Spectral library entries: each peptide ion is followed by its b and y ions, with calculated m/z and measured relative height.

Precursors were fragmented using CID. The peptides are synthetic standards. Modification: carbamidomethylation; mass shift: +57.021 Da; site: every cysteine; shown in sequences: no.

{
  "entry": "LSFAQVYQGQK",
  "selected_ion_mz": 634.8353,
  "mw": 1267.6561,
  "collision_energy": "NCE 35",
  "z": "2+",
  "peakList": {"1155.579": [3.6, "y10"],"1122.558": [37.6, "b10"],"1068.547": [20.6, "y9"],"994.499": [5.6, "b9"],"937.478": [32.2, "b8"],"921.479": [48.3, "y8"],"850.442": [75.4, "y7"],"809.419": [19.2, "b7"],"722.383": [69.4, "y6"],"646.356": [21.8, "b6"],"623.315": [100.0, "y5"],"578.293": [11.0, "y10²⁺"],"547.287": [24.7, "b5"],"534.777": [75.8, "y9²⁺"],"461.243": [5.0, "y8²⁺"],"460.251": [30.4, "y4"],"425.725": [5.2, "y7²⁺"],"419.229": [20.6, "b4"],"348.192": [8.2, "b3"],"332.193": [38.8, "y3"],"312.161": [0.3, "y5²⁺"],"275.171": [2.3, "y2"],"201.123": [2.9, "b2"]}
}

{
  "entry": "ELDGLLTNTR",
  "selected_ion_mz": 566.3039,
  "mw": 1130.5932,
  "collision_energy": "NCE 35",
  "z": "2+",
  "peakList": {"957.489": [1.5, "b9"],"889.474": [34.7, "y8"],"856.441": [5.8, "b8"],"774.447": [13.1, "y7"],"742.398": [15.4, "b7"],"717.425": [6.2, "y6"],"641.350": [32.0, "b6"],"604.341": [100.0, "y5"],"528.266": [33.7, "b5"],"491.257": [68.6, "y4"],"445.241": [3.4, "y8²⁺"],"415.182": [3.7, "b4"],"390.210": [20.9, "y3"],"359.216": [2.7, "y6²⁺"],"358.161": [4.9, "b3"],"276.167": [3.3, "y2"],"243.134": [7.6, "b2"],"175.119": [2.3, "y1"]}
}

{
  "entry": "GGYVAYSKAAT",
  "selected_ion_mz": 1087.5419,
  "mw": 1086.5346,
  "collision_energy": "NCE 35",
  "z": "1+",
  "peakList": {"1030.520": [0.1, "y10"],"973.499": [1.1, "y9"],"968.484": [100.0, "b10"],"897.446": [88.1, "b9"],"826.409": [14.3, "b8"],"810.436": [2.2, "y8"],"711.367": [5.3, "y7"],"698.314": [14.9, "b7"],"640.330": [5.7, "y6"],"611.282": [15.5, "b6"],"477.267": [6.8, "y5"],"448.219": [5.4, "b5"],"390.235": [2.8, "y4"],"377.182": [1.0, "b4"]}
}

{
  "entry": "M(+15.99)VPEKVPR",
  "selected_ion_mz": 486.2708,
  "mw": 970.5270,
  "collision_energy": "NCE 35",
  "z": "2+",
  "peakList": {"824.499": [0.5, "y7"],"797.423": [0.3, "b7"],"725.430": [100.0, "y6"],"700.370": [3.4, "b6"],"628.378": [2.2, "y5"],"601.301": [0.6, "b5"],"499.335": [8.3, "y4"],"473.206": [1.8, "b4"],"412.753": [1.2, "y7²⁺"],"399.215": [0.1, "b7²⁺"],"371.240": [4.7, "y3"],"363.219": [62.2, "y6²⁺"],"350.689": [0.1, "b6²⁺"],"344.164": [0.5, "b3"],"314.692": [0.2, "y5²⁺"],"272.172": [5.6, "y2"],"250.171": [0.1, "y4²⁺"],"247.111": [13.2, "b2"],"175.119": [0.9, "y1"]}
}

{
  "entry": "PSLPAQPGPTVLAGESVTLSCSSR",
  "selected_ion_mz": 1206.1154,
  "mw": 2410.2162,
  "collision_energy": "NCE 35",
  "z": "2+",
  "peakList": {"1945.965": [2.8, "y19"],"1903.017": [1.2, "b20"],"1817.906": [100.0, "y18"],"1815.985": [3.7, "b19"],"1720.853": [5.9, "y17"],"1702.901": [1.3, "b18"],"1663.832": [9.6, "y16"],"1601.853": [4.4, "b17"],"1566.779": [1.7, "y15"],"1502.785": [0.9, "b16"],"1465.732": [3.3, "y14"],"1415.753": [5.4, "b15"],"1366.663": [22.4, "y13"],"1286.710": [1.6, "b14"],"1253.579": [20.3, "y12"],"1229.689": [2.9, "b13"],"1182.542": [20.5, "y11"],"1158.652": [8.8, "b12"],"1157.589": [3.7, "y23²⁺"],"1125.521": [2.6, "y10"],"1114.073": [38.6, "y22²⁺"],"1057.531": [49.0, "y21²⁺"],"1045.568": [4.4, "b11"],"996.478": [19.1, "y9"],"973.486": [7.2, "y19²⁺"],"946.499": [3.0, "b10"],"909.457": [40.8, "y18²⁺"],"909.446": [40.8, "y8"],"860.930": [1.2, "y17²⁺"],"845.452": [2.6, "b9"],"832.420": [9.9, "y16²⁺"],"810.377": [15.3, "y7"],"748.399": [4.9, "b8"],"733.369": [1.0, "y14²⁺"],"709.330": [5.8, "y6"],"691.377": [1.8, "b7"],"627.293": [1.0, "y12²⁺"],"596.246": [12.2, "y5"],"594.325": [13.8, "b6"],"509.214": [3.1, "y4"],"466.266": [2.2, "b5"],"395.229": [0.8, "b4"],"349.183": [0.5, "y3"]}
}

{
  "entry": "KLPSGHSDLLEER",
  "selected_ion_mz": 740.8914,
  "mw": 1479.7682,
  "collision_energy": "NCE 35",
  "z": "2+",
  "peakList": {"1352.680": [0.7, "y12"],"1306.664": [1.3, "b12"],"1239.596": [13.7, "y11"],"1177.621": [4.6, "b11"],"1142.544": [2.4, "y10"],"1055.512": [2.8, "y9"],"1048.579": [0.9, "b10"],"998.490": [3.3, "y8"],"935.495": [0.6, "b9"],"861.431": [6.6, "y7"],"822.410": [4.5, "b8"],"774.399": [2.7, "y6"],"707.383": [0.9, "b7"],"676.844": [27.1, "y12²⁺"],"659.372": [9.1, "y5"],"653.836": [0.6, "b12²⁺"],"620.352": [100.0, "b6"],"620.302": [100.0, "y11²⁺"],"589.314": [0.4, "b11²⁺"],"571.775": [1.7, "y10²⁺"],"546.288": [1.5, "y4"],"528.259": [2.4, "y9²⁺"],"524.793": [0.4, "b10²⁺"],"499.749": [1.4, "y8²⁺"],"483.293": [0.5, "b5"],"468.251": [0.2, "b9²⁺"],"433.204": [1.4, "y3"],"431.219": [0.1, "y7²⁺"],"426.271": [0.3, "b4"],"387.703": [0.1, "y6²⁺"],"354.195": [0.2, "b7²⁺"],"339.239": [0.2, "b3"],"304.162": [5.9, "y2"],"242.186": [0.7, "b2"]}
}